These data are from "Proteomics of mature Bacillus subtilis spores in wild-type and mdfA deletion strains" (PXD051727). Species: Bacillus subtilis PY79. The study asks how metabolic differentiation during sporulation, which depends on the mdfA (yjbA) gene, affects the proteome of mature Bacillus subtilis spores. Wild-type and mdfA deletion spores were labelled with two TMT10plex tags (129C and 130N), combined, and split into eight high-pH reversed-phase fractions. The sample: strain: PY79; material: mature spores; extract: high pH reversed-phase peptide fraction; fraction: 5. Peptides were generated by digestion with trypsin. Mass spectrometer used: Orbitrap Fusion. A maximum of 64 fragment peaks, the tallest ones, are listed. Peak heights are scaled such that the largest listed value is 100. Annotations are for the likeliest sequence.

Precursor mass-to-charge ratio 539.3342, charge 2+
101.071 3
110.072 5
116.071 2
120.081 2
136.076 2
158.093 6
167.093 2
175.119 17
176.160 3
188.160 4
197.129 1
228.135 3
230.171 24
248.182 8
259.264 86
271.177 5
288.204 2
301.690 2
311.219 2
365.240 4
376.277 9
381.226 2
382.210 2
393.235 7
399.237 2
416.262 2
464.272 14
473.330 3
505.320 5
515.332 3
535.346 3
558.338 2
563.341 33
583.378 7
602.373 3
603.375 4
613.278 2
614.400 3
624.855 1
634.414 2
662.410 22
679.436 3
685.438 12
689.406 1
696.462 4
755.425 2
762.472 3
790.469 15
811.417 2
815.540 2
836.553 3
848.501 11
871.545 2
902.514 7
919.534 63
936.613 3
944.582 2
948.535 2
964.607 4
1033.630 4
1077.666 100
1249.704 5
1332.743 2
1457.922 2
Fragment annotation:
- 101.07: immonium Q
- 136.08: immonium Y
- 158.09: y1-NH3
- 175.12: y1
- 230.17: intact tag
- 271.18: y2-NH3
- 288.20: y2
- 365.24: a1
- 393.24: b1
- 399.24: y3-NH3
- 416.26: y3
- 464.27: b2
- 515.33: y4
- 535.35: a3
- 563.34: b3
- 614.40: y5
- 634.41: a4
- 662.41: b4
- 685.44: y6
- 762.47: a5
- 790.47: b5
- 1077.67: p
Plausible peptides:
- [TMT6plex]-YAVVQLR, probability 99%
Molecular formula: C47[13C]4H85N12[15N]O12
Calculated monoisotopic mass: 1076.6545 Da
Precursor mass error: -0.6 ppm
Cleavages seen: 6 of 6
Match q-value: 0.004
From protein: Methylenetetrahydrofolate--tRNA-(uracil-5-)-methyltransferase TrmFO (trmFO, P39815)
Protein's organism: Bacillus subtilis